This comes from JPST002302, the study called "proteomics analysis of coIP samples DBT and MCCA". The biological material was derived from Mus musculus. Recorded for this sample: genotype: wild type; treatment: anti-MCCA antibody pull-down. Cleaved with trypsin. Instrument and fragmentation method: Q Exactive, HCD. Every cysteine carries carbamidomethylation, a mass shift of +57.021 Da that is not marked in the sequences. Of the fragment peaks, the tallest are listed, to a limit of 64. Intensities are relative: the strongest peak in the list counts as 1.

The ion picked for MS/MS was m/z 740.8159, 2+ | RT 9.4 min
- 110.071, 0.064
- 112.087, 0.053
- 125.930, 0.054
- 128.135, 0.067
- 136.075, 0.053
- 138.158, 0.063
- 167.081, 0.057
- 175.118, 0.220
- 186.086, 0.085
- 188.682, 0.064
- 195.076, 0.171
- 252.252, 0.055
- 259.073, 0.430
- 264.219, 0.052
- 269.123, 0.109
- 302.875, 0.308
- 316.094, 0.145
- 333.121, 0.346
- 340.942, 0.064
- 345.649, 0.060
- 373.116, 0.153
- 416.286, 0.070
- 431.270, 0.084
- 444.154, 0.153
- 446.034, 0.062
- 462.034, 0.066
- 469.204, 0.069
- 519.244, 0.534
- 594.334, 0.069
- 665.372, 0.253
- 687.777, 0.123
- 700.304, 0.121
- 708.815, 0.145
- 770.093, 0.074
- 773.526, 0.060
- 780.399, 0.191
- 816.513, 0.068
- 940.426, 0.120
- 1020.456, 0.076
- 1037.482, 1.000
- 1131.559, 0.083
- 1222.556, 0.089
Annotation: 175.118: y1 | 431.270: y3 | 594.334: y4 | 665.372: y5 | 780.399: y6 | 940.426: y7 | 1037.482: y8 | 519.244: y8++ | 1222.556: y10 | 259.073: b2 | 316.094: b3 | 444.154: b4 | 1020.456: y8-NH3 | 195.076: b2-CH4SO | 708.815: prec-CH4SO++ | 186.086: int(GQ) | 333.121: int(M[Oxidation]GQ) | 373.116: int(PCD) | 112.087: R-NH3 immonium | 136.075: Y immonium
Putative peptide: [Gln->pyro-Glu]-QM[Oxidation]GQPCDAYQKR
Confidence: 99%
Chemical formula: C60H93N19O21S2
Calculated monoisotopic mass: 1479.6235 Da
Mass error: -4.2 ppm
Bonds covered: 9 of 11
Protein match: Desmoplakin (Dsp, E9Q557)
Residues: 142-153
Stretches of unproven order: Q1-M2, Q10-K11